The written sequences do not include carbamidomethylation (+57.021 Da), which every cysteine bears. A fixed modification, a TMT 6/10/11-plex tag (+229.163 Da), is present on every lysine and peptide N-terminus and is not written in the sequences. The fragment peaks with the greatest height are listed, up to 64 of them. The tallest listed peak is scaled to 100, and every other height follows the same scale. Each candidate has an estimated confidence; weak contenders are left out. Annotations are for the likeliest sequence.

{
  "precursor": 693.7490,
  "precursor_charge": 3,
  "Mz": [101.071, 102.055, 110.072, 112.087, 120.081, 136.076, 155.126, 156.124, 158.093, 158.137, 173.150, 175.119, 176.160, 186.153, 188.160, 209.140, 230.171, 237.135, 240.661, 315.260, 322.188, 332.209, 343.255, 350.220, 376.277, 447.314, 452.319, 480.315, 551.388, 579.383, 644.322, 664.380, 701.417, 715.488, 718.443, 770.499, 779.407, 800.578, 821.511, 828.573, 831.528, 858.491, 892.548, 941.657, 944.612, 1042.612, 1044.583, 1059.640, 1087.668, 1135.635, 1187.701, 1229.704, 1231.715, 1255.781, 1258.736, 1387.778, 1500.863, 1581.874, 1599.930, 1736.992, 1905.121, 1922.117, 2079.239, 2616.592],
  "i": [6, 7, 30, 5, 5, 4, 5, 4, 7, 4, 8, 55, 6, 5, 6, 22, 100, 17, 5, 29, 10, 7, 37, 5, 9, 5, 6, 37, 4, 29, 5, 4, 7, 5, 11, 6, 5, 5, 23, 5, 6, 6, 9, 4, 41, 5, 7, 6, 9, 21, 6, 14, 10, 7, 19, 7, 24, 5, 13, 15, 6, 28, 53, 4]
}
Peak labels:
ion	m/z
y_1	175.12
y_4	718.44
y_5	831.53
y_6	944.61
y_7	1059.64
y_8	1187.70
y_9	1258.74
y_10	1387.78
y_11	1500.86
y_12	1599.93
y_13	1736.99
b_1	343.26
b_2	480.32
b_2^2	240.66
b_3	579.38
b_5	821.51
b_6	892.55
b_8	1135.64
b_13	1905.12
y_1-NH3	158.09
y_4-NH3	701.42
y_7-NH3	1042.61
a_1	315.26
a_2	452.32
a_3	551.39
precursor	2079.24
int(HV-CO)	209.14
int(HV)	237.14
int(HVL)	350.22
Imm-Q	101.07
Imm-E	102.06
Imm-H	110.07
Imm-R-NH3	112.09
intact tag	230.17
Top candidate: IHVLEAQDLIAKDR
Est. probability: 99%
PTMs: only the fixed ones
Molecular formula: C87[13C]8H161N23[15N]2O26
Intensity explained: 76%
Bonds covered: 11 of 13
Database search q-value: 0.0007
Protein match: Extended synaptotagmin-1 (ESYT1, Q9BSJ8)
Position in protein: 651-664
Protein's organism: Homo sapiens

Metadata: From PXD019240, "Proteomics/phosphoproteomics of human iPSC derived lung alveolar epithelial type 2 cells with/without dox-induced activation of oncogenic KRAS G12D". Sample from Homo sapiens. Sample conditions: strain: iPSC line with NKX2-1 GFP and SFTPC tdTomato reporters; material: iPSC-derived alveolar epithelial type 2 cells; genotype: doxycycline-inducible KRAS G12D in AAVS1; extract: whole proteome; tmt mix: doxycycline vs vehicle. Digestion enzyme: trypsin. Spectra were acquired on Q Exactive HF-X. Processing: isotope clusters collapsed and converted to charge 1; other peaks left as measured.